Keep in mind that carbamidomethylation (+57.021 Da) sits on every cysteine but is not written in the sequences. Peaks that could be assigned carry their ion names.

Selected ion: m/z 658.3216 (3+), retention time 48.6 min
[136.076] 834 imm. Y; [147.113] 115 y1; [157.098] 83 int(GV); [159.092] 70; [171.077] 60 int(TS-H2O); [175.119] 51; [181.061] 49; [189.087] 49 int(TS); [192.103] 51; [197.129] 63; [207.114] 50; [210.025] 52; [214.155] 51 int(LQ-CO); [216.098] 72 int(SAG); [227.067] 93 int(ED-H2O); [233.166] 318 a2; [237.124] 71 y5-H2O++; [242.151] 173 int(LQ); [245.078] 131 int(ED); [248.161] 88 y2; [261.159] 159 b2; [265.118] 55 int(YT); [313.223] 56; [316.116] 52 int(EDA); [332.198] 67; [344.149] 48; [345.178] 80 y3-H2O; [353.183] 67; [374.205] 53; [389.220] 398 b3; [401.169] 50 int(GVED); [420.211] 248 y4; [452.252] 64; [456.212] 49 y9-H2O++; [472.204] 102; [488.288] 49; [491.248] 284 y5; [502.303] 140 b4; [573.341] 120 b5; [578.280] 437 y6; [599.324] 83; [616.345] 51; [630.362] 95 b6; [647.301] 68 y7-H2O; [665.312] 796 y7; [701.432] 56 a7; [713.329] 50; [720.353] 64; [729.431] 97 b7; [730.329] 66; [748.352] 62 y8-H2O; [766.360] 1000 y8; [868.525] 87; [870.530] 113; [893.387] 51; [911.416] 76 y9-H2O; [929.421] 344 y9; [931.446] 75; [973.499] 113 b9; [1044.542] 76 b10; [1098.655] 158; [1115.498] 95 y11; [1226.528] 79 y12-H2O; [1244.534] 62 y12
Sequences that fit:
* FLQLAGVEDAYTSSAGS(fo)TK, 0.85
Mods: formylation on S17 | Elemental formula: C86H133N21O32 | Precursor mass error: +0.2 ppm | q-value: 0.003 | Protein's organism: Gibberella zeae | Precursor neutral mass: 1971.943 Da

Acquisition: Biological source: Fusarium graminearum. Experimental condition: extract: stress granule-enriched fraction. Peptides were generated by digestion with trypsin. Source instrument: Q Exactive.